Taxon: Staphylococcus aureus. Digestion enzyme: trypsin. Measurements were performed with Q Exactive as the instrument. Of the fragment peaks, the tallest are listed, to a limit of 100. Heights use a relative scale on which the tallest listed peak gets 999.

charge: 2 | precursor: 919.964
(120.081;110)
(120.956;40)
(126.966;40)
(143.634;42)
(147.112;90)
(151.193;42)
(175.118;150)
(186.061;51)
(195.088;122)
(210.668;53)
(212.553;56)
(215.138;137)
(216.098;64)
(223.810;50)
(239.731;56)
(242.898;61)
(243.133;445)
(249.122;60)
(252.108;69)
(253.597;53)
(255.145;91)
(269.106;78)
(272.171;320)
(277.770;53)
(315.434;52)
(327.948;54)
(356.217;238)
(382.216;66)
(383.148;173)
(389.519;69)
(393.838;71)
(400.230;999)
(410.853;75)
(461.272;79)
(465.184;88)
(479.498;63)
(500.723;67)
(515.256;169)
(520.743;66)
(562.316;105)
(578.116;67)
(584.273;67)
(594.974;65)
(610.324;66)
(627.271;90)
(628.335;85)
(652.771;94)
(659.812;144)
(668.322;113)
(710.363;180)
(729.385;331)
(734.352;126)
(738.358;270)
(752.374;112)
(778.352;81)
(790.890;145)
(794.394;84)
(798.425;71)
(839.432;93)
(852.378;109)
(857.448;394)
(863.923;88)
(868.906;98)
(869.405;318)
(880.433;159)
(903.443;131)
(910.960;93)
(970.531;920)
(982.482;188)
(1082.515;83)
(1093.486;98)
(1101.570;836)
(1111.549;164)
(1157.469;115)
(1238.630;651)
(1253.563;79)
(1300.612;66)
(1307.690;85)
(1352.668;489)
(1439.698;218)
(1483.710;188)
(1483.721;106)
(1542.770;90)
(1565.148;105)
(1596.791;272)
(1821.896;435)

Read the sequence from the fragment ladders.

The precursor appears at m/z 919.964 with charge 2+; its neutral mass is 1837.913 Da.

y ladder, starting at 19.018 for water plus a proton, read from the C-terminus:
y1 175.118: +156.100 = R
y2 272.171: +97.053 = P
y3 400.230: +128.059 = Q
y4 515.256: +115.026 = D
y5 628.335: +113.079 = L/I
y6 729.385: +101.050 = T
y7 857.448: +128.063 = Q
y8 970.531: +113.083 = L/I
y9 1101.570: +131.039 = M
y10 1238.630: +137.060 = H
y11 1352.668: +114.038 = N
y12 1483.710: +131.042 = M
y13 1596.791: +113.081 = L/I
Between the last y ion and the whole peptide (MH+): 242.13 = a gap that fits E + L/I, or K + N (order open)

b ions read from the N-terminal end; the starting point is a proton (1.007):
b2 243.133: +242.126 = a gap that fits E + L/I, or K + N (order open)
b3 356.217: +113.084 = L/I
b 738.358: +382.141 = a gap, left open
b 869.405: +131.047 = M
b 982.482: +113.077 = L/I
b 1439.698: +457.216 = a gap, left open
(MH+ - H2O) less the final b ion: 381.21 = a gap, left open

That gives <gap 242.126>LMNHMLQTLDQPR; these steps do not settle the rest. Read L as L or I.

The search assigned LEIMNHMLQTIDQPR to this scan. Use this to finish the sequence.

LE accounts for the 242.126 gap (calc. 242.127).
Calculated mass 1837.918 Da; observed 1837.913 Da.

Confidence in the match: 99%
Peak assignments: [(175.12, "y1"), (215.14, "a2"), (243.13, "b2"), (252.11, "int. NH"), (255.15, "y2-NH3"), (269.11, "int. HM"), (272.17, "y2"), (356.22, "b3"), (382.22, "y3-H2O"), (383.15, "int. MNH"), (400.23, "y3"), (515.26, "y4"), (584.27, "b5-NH3"), (610.32, "y5-H2O"), (628.34, "y5"), (668.32, "y11-NH3^2+"), (710.36, "a6"), (729.39, "y6"), (738.36, "b6"), (839.43, "y7-H2O"), (852.38, "b7-NH3"), (857.45, "y7"), (869.41, "b7"), (910.96, "parent-H2O^2+"), (970.53, "y8"), (982.48, "b8"), (1101.57, "y9"), (1238.63, "y10"), (1352.67, "y11"), (1439.70, "b12"), (1483.71, "y12"), (1596.79, "y13")]